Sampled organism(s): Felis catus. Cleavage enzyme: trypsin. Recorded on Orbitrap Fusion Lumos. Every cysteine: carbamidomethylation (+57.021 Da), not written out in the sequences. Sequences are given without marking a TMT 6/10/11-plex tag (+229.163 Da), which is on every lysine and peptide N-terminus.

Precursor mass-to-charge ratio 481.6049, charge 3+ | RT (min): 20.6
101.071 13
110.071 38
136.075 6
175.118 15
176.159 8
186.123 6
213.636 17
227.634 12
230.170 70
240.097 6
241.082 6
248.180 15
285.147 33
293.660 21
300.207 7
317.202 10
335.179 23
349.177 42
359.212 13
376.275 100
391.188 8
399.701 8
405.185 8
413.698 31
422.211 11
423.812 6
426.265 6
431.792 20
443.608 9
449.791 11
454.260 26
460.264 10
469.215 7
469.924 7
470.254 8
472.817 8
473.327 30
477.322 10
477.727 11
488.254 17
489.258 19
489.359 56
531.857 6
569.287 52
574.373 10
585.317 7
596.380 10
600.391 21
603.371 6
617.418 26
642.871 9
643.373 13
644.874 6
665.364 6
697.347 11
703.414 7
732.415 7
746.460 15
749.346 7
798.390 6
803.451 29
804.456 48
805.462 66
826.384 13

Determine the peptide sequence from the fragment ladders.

The precursor's neutral mass is 1441.793 Da, given m/z 481.6049 and charge 3+.

y ions read from the C-terminal end; the starting point is water plus a proton (19.018):
y1 376.275: +357.257 = K(+229.16)
y2 489.359: +113.084 = L/I
y3 617.418: +128.059 = Q
y4 746.460: +129.042 = E
Gap between the last y ion and the whole peptide (MH+): 696.34 = a stretch that the mass alone does not identify

b series, N-terminal residue first, counted from a proton (1.007):
b1 317.202: +316.195 = S with the terminal +229.16
b2 454.260: +137.058 = H
b3 569.287: +115.027 = D
b4 697.347: +128.060 = Q
b5 826.384: +129.037 = E
MH+ less water exceeds the last b ion by 598.41, corresponding to a stretch that the mass alone does not identify

The matching peptide is SHDQEQLK; 1441.793 Da is its calculated mass. Caveat: nothing in these steps tells L from I.

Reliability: 99%
Assignments: 376.275 y1; 489.359 y2; 617.418 y3; 746.460 y4; 317.202 b1; 454.260 b2; 227.634 b2++; 569.287 b3; 285.147 b3++; 697.347 b4; 349.177 b4++; 826.384 b5; 413.698 b5++; 477.727 b6++; 600.391 y3-NH3; 405.185 b5-NH3++; 469.215 b6-NH3++; 426.265 a2; 798.390 a5; 101.071 imm. Q; 110.071 imm. H; 230.170 intact tag